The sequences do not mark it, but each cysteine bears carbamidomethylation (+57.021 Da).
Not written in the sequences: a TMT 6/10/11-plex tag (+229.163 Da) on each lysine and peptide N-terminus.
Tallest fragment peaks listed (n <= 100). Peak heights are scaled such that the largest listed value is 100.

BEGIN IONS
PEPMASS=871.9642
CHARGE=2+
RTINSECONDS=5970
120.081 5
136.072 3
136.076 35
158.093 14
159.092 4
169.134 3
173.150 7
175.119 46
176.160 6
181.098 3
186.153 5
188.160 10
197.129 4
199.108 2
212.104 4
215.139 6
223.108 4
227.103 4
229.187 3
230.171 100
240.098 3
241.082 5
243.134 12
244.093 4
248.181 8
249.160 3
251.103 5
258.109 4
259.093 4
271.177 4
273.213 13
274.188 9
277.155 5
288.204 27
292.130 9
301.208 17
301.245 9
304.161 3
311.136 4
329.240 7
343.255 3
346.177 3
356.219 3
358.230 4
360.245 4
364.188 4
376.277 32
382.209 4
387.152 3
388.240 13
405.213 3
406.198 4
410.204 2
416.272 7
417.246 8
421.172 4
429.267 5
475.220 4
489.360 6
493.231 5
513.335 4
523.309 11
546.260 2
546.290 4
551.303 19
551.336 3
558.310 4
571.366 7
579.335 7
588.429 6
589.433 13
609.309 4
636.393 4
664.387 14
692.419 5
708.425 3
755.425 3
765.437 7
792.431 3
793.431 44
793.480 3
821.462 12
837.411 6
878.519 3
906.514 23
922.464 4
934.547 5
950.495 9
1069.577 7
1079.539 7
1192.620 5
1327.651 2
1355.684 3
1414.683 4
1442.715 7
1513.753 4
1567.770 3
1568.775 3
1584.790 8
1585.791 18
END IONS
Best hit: ASYLEIYQEEIR (near certain)
Formula: C76[13C]4H124N17[15N]O25; Calculated monoisotopic mass: 1741.9090 Da; Mass error: +2.8 ppm; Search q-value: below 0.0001; Order not fixed by the main ion series: none
Ion assignments:
imm. Y: 136.08
y1-17: 158.09
y1: 175.12
int LE-28: 215.14
int SY-28: 223.11
cleaved tag: 230.17
int QE-18: 240.10
int EE-18: 241.08
int LE: 243.13
int YL-28: 249.16
int SY: 251.10
int QE: 258.11
int EE: 259.09
y2-17: 271.18
a1: 273.21
int YL: 277.16
y2: 288.20
int YQ: 292.13
b1: 301.21
int SYL-18: 346.18
int LEI: 356.22
a2: 360.25
int SYL: 364.19
int QEE: 387.15
b2: 388.24
int IYQ: 405.21
int YLE: 406.20
y6-18^2: 410.20
y3: 417.25
int YQE: 421.17
int SYLE: 493.23
a3: 523.31
y4: 546.29
b3: 551.30
a4: 636.39
b4: 664.39
a5: 765.44
b5: 793.43
y6: 837.41
a6: 878.52
b6: 906.51
y7: 950.50
b7: 1069.58
y8: 1079.54
y9: 1192.62
y10: 1355.68
y11: 1442.72

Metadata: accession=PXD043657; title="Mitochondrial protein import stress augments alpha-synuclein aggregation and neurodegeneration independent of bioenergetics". Sample organism: Mus musculus. Protein cleavage by trypsin. Acquired on Orbitrap Fusion Lumos.